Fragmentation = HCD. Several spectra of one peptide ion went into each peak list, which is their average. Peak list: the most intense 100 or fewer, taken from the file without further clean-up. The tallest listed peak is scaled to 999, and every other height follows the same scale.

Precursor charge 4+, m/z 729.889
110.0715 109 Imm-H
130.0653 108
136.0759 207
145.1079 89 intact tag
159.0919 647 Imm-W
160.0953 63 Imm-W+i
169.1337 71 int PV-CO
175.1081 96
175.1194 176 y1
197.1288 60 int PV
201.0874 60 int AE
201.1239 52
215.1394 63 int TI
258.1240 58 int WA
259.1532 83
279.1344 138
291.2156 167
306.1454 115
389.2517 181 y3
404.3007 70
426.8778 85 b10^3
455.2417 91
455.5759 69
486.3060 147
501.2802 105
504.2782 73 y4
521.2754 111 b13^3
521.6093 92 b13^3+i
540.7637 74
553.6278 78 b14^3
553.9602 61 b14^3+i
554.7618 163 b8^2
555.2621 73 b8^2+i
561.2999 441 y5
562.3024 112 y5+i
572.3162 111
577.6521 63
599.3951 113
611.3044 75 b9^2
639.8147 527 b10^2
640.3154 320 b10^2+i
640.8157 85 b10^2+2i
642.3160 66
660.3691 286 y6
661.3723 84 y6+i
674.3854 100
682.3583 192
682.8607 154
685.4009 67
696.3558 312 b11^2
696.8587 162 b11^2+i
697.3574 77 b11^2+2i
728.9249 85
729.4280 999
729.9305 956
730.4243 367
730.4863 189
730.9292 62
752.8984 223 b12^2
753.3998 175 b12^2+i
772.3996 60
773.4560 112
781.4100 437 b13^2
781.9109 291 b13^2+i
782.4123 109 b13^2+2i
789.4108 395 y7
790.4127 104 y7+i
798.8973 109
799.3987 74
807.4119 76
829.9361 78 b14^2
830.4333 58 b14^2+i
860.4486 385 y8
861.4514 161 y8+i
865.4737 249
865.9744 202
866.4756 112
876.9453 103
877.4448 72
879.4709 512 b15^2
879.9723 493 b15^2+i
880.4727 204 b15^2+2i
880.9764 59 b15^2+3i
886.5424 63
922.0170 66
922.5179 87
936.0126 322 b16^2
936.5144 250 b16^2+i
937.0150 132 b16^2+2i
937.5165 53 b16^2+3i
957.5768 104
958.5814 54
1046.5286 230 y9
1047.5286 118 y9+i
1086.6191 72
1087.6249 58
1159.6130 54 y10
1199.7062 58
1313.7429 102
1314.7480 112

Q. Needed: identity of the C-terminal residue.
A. Arginine, R.

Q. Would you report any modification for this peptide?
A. Yes; an iTRAQ 4-plex tag on the N-terminus.

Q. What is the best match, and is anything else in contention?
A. [iTRAQ4plex]-ERGPEEEHLGILGPVIWAEVGDTIR 0.99

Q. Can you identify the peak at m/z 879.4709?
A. m/z 879.4709 is identified as b15^2, representing the first 15 residues (ERGPEEEHLGILGPV), charge 2+.

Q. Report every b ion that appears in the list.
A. b8, b9, b10, b11, b12, b13, b14, b15 and b16.

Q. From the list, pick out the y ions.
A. y1, y3, y4, y5, y6, y7, y8, y9 and y10.